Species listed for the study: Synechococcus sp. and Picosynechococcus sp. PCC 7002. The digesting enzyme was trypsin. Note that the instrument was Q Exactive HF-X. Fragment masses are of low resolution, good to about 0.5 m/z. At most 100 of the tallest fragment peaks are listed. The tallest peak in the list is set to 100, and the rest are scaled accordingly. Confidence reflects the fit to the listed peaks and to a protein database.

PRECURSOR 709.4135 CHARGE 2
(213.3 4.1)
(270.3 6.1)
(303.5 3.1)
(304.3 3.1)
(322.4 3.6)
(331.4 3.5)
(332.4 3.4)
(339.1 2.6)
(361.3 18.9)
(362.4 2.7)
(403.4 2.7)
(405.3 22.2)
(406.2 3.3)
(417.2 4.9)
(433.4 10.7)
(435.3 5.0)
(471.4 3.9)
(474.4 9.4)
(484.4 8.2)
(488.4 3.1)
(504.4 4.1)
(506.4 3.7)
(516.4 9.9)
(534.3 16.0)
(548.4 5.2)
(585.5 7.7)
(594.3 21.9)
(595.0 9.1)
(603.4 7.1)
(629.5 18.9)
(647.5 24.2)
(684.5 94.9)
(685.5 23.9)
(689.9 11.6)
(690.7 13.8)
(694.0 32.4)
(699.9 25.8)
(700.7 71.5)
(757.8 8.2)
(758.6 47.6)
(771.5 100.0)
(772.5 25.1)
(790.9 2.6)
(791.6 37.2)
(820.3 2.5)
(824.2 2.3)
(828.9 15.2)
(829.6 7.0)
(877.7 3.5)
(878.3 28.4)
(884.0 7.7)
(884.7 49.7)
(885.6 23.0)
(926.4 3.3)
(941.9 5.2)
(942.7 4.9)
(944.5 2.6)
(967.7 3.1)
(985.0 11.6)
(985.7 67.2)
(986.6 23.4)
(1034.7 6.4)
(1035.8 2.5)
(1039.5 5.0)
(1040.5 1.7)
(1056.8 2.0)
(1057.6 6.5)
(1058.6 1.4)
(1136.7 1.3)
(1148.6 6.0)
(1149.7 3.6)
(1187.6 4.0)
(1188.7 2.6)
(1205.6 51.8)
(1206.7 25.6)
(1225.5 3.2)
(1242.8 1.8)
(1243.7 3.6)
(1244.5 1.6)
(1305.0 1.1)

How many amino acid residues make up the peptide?
It has 12 residues.

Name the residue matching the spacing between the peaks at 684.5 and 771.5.
The distance between the peaks is 87.0, which fits the residue mass of serine (S), 87.0.

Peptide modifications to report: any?
None.

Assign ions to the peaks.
{"361.3": "y2", "474.4": "y3", "684.5": "y5", "771.5": "y6", "884.7": "y7", "985.7": "y8", "1148.6": "y9", "1205.6": "y10", "603.4": "y10++", "213.3": "b2", "270.3": "b3", "433.4": "b4", "534.3": "b5", "647.5": "b6", "944.5": "b9", "1057.6": "b10", "1243.7": "b11", "967.7": "y8-H2O", "484.4": "y8-H2O++", "1187.6": "y10-H2O", "516.4": "b5-H2O", "629.5": "b6-H2O", "926.4": "b9-H2O", "405.3": "a4", "506.4": "a5", "700.7": "prec-H2O++", "362.4": "y2 isotope", "685.5": "y5 isotope", "772.5": "y6 isotope", "885.6": "y7 isotope", "986.6": "y8 isotope", "1058.6": "b10 isotope", "1149.7": "y9 isotope", "1206.7": "y10 isotope"}

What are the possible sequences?
* LVGYTLSPLLWR (confidence 0.99)

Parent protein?
DNA topoisomerase 1 (topA, A0ABT6F0C2, Candidatus Synechococcus), residues 157 to 168.

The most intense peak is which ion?
Ion y6 is the peak at m/z 771.5: the last 6 residues (SPLLWR), charge 1+.

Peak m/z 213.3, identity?
Assignment for m/z 213.3: b2, i.e. the first 2 residues (LV), charge 1+.